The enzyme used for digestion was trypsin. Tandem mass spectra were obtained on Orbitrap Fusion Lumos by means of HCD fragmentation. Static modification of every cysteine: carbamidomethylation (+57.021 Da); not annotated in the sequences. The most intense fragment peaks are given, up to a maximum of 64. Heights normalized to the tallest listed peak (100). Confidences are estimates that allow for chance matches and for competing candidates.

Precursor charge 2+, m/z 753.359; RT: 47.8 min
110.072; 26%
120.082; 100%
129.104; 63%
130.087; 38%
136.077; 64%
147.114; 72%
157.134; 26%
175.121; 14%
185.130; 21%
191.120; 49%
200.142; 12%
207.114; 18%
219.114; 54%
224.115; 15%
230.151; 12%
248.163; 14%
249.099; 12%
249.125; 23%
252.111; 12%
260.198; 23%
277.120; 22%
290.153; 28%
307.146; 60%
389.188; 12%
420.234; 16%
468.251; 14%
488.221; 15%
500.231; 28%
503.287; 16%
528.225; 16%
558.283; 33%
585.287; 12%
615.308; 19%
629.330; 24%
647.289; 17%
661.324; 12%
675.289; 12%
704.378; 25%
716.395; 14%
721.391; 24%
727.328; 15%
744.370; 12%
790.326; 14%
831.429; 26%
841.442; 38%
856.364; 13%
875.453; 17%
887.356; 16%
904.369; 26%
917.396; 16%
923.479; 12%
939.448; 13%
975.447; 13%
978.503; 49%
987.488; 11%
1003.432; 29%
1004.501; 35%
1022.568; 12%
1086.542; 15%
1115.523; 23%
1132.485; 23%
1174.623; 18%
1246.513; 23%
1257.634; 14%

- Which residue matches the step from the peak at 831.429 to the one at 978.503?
  Measured gap 147.074 versus residue mass 147.068: a match to phenylalanine (F).

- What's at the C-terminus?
  Lysine [K].

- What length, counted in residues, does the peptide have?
  12 amino acid residues.

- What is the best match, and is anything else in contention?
  1. FENHFDNVENLK | 99%

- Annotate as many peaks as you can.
  imm H = 110.072, imm F = 120.082, y1-H2O = 129.104, y1-NH3 = 130.087, y1 = 147.114, a2 = 249.125, y2 = 260.198, b2 = 277.120, a4 = 500.231, y4 = 503.287, b4 = 528.225, y9 2+ = 558.283, y10 2+ = 615.308, b5 = 675.289, y6 = 716.395, precursor-H2O 2+ = 744.370, b6 = 790.326, y7 = 831.429, b7-NH3 = 887.356, b7 = 904.369, a8 = 975.447, y8 = 978.503, b8 = 1003.432, b9 = 1132.485, b10 = 1246.513

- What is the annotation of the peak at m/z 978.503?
  Peak at m/z 978.503, assigned y8: the last 8 residues (FDNVENLK), charge 1+.

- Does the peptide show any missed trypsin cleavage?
  No missed sites.

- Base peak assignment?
  Peak at m/z 120.082, assigned imm F: the immonium ion of phenylalanine.

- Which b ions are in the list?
  b2, b4, b5, b6, b7, b8, b9 and b10.